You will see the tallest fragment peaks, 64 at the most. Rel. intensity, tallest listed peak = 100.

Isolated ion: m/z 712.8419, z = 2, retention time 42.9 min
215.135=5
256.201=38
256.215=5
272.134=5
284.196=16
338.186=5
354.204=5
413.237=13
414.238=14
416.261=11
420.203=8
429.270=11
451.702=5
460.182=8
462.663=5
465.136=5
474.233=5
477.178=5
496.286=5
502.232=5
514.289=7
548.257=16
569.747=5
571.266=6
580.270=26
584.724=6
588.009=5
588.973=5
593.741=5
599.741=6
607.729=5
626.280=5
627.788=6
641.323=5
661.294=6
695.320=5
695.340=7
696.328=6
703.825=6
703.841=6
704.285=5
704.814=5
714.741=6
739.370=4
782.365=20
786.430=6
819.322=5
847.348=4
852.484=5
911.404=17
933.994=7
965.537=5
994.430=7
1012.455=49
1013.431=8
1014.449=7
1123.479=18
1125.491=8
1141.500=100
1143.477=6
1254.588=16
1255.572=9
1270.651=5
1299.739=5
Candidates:
1) (cam)-LLETESFQMNR	fairly high
PTMs: carbamidomethylation on the N-terminus; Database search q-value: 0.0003; Protein: Acetyl-CoA carboxylase 1 (ACACA, Q13085); Taxon: Homo sapiens; Precursor neutral mass: 1423.669 Da; Order taken from the database: M9-R11
Fragment annotation: {"y3": 420.203, "y4": 548.257, "y5": 695.320, "y6": 782.365, "y7": 911.404, "y8": 1012.455, "y9": 1141.500, "y10": 1254.588, "y10++": 627.788, "b2": 284.196, "b3": 413.237, "b4": 514.289, "y2-NH3": 272.134, "y8-H2O": 994.430, "y9-H2O": 1123.479, "b4-H2O": 496.286, "a2": 256.201, "parent-H2O++": 703.841}

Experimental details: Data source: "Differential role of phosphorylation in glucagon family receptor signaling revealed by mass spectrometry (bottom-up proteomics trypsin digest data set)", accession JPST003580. Species: Homo sapiens. The peptides come from proteins digested with trypsin.